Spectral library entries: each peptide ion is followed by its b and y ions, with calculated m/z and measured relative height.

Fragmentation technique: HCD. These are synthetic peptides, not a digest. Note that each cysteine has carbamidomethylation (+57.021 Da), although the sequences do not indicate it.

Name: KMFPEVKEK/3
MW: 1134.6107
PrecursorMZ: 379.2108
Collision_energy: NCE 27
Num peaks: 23
147.113 12 y1
202.629 4 y3^2
252.163 66 y4^2
252.636 1 b4^2
260.143 4 b2
276.155 24 y2
316.684 1 y5^2
317.157 1 b5^2
365.211 100 y6^2
404.250 52 y3
407.211 31 b3
430.739 1 b7^2
438.745 40 y7^2
495.260 3 b8^2
503.319 45 y4
504.264 31 b4
504.265 31 y8^2
632.361 23 y5
633.307 21 b5
729.414 91 y6
732.375 5 b6
860.470 1 b7
876.483 6 y7

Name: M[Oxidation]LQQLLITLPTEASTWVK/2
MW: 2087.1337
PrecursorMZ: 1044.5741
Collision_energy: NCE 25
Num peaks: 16
147.113 6 y1
389.185 16 b3
517.244 20 b4
630.328 50 b5
691.377 7 y6
743.412 43 b6
856.496 34 b7
914.514 5 y16^2
957.544 16 b8
1018.520 100 y9
1131.604 37 y10
1232.652 75 y11
1345.736 60 y12
1458.820 49 y13
1571.904 8 y14
1699.963 15 y15

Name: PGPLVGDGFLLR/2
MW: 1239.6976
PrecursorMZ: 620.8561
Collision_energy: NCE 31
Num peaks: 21
155.081 19 b2
175.119 10 y1
252.134 11 b3
288.203 3 y2
365.218 39 b4
401.287 2 y3
464.287 28 b5
495.293 1 y9^2
521.308 3 b6
543.819 62 y10^2
548.355 1 y4
572.330 11 y11^2
605.377 25 y5
636.335 6 b7
720.404 11 y6
777.425 100 y7
876.494 60 y8
953.509 2 b10
989.578 13 y9
1086.631 10 y10
1143.652 16 y11

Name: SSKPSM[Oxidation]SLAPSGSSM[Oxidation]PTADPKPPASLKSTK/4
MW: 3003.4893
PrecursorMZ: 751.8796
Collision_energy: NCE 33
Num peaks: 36
147.113 11 y1
175.071 8 b2
248.160 4 y2
303.166 7 b3
335.193 16 y3
361.163 11 b7^2
416.250 7 y8^2
417.705 6 b8^2
453.223 5 b9^2
463.287 6 y4
464.777 98 y9^2
487.251 3 b5
513.291 4 y15^3
528.824 3 y10^2
577.351 46 y11^2
634.286 10 b6
663.404 3 y6
700.693 30 y21^3
721.319 35 b7
725.342 3 b22^3
734.326 5 b15^2
769.433 58 y15^2
831.493 21 y8
834.403 20 b8
842.951 7 y16^2
886.467 8 y17^2
905.440 45 b9
928.546 100 y9
958.493 14 y19^2
1002.009 13 y20^2
1002.492 18 b10
1050.536 37 y21^2
1086.054 7 y22^2
1153.694 72 y11
1467.645 3 b15
1537.858 7 y15

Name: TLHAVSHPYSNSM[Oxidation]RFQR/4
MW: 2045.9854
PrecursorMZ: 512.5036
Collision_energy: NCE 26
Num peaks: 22
175.119 4 y1
215.139 13 b2
352.198 14 b3
373.701 10 b7^2
423.235 4 b4
434.540 84 y10^3
503.759 5 b9^2
509.237 5 y12^3
521.248 10 y8^2
522.303 4 b5
542.260 10 y13^3
565.939 56 y14^3
602.780 12 y9^2
609.336 6 b6
611.625 100 y15^3
647.812 2 b12^2
651.306 44 y10^2
719.836 3 y11^2
746.394 10 b7
763.352 5 y12^2
812.886 6 y13^2
848.405 4 y14^2